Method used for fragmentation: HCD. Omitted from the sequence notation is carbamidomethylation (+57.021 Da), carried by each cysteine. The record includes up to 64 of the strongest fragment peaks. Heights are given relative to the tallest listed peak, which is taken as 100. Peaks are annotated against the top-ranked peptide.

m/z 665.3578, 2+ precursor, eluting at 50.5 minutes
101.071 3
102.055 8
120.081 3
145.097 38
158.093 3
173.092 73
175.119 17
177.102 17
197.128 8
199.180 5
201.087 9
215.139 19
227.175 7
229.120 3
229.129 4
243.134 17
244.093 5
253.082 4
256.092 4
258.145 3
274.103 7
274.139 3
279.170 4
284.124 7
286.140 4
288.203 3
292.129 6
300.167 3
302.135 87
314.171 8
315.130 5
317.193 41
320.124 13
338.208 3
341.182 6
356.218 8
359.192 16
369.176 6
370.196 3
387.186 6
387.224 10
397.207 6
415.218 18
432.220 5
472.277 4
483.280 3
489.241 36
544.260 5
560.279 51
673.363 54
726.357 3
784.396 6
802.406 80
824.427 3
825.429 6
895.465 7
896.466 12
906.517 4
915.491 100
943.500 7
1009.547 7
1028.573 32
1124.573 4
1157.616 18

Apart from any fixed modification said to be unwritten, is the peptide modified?
Yes, the peptide bears deamidation on N10.

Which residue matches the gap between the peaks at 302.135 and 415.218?
A gap of 113.083 fits leucine or isoleucine (L/I), residue mass 113.084.

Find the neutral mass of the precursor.
Neutral mass: 1328.701 Da; formula: (m/z − 1.00728) × 2.

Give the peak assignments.
915.491 is y9, 302.135 is b3, 802.406 is y8, 173.092 is b2, 673.363 is y7, 560.279 is y6, 317.193 is y3, 145.097 is a2, 489.241 is y5, 1028.573 is y10, 215.139 is int(EI-CO), 415.218 is b4, 1157.616 is y11, 243.134 is int(EI), 175.119 is y1, 387.224 is a4, 201.087 is int(AE), 356.218 is int(EIL), 102.055 is imm(E), 314.171 is int(AEI), 227.175 is int(IL), 284.124 is b3-H2O, 397.207 is b4-H2O, 784.396 is y8-H2O, 199.180 is int(IL-CO), 315.130 is int(AGN[+0.9840]A), 432.220 is y4, 244.093 is int(AGN[+0.9840]), 229.129 is y2-NH3, 274.139 is a3, 338.208 is int(EIL-H2O), 158.093 is y1-NH3, 300.167 is y3-NH3

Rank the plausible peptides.
TAEILELAGN[+0.9840]AAR, 99%

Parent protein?
Histone H2A type 1-B/E (H2AC4, P04908), residues 60 to 72 (not unique: other genes encoding it, 12).

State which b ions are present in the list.
b2, b3 and b4.

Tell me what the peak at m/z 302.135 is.
It is b3 at m/z 302.135: the first 3 residues (TAE), charge 1+.

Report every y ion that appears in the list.
y1, y3, y4, y5, y6, y7, y8, y9, y10 and y11.